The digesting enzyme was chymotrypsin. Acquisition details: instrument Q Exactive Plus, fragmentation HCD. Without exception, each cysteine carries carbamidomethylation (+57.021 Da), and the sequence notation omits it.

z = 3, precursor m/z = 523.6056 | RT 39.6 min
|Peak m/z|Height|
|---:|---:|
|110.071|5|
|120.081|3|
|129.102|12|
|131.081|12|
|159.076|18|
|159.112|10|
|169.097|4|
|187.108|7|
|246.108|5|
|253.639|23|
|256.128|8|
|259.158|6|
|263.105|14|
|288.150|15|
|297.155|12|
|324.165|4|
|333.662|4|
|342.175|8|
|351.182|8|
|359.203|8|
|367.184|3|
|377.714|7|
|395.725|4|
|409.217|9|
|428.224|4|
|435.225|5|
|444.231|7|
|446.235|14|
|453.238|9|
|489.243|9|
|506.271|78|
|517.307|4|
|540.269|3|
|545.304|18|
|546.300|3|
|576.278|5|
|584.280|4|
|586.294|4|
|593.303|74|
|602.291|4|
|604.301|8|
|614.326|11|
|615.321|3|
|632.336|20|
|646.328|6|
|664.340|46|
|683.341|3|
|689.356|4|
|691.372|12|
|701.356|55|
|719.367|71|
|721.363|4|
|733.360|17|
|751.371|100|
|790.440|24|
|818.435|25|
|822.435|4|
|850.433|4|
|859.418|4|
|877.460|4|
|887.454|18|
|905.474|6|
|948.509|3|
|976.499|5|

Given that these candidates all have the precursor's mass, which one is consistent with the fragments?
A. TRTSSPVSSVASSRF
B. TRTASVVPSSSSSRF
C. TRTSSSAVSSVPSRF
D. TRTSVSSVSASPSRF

D = TRTSVSSVSASPSRF. Matched b and y ion counts: 3 for A, 2 for B, 5 for C and 17 for D.

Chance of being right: 0.99
Explained peaks: 751.371 (y(7)); 506.271 (y(4)); 593.303 (y(5)); 719.367 (b(7)); 701.356 (b(7)-H2O); 664.340 (y(6)); 818.435 (b(8)); 790.440 (a(8)); 253.639 (y(4)^2); 632.336 (b(6)); 545.304 (b(5)); 159.076 (int SA); 887.454 (b(9)-H2O); 733.360 (y(7)-H2O); 288.150 (y(5)-H2O^2); 446.235 (b(4)); 691.372 (a(7)); 131.081 (int SA-CO); 297.155 (y(5)^2); 614.326 (b(6)-H2O); 159.112 (int SV-CO); 409.217 (y(3)); 489.243 (y(4)-NH3); 453.238 (b(9)^2); 342.175 (b(3)-NH3); 256.128 (int ASP); 359.203 (b(3)); 351.182 (b(7)-H2O^2); 187.108 (int SV); 444.231 (b(9)-H2O^2); 905.474 (b(9)); 646.328 (y(6)-H2O); 976.499 (b(10)); 246.108 (int SAS); 576.278 (y(5)-NH3); 169.097 (int SV-H2O); 428.224 (b(4)-H2O); 517.307 (a(5)); 850.433 (y(8)); 948.509 (a(10)); 367.184 (y(7)-H2O^2); 120.081 (F immonium)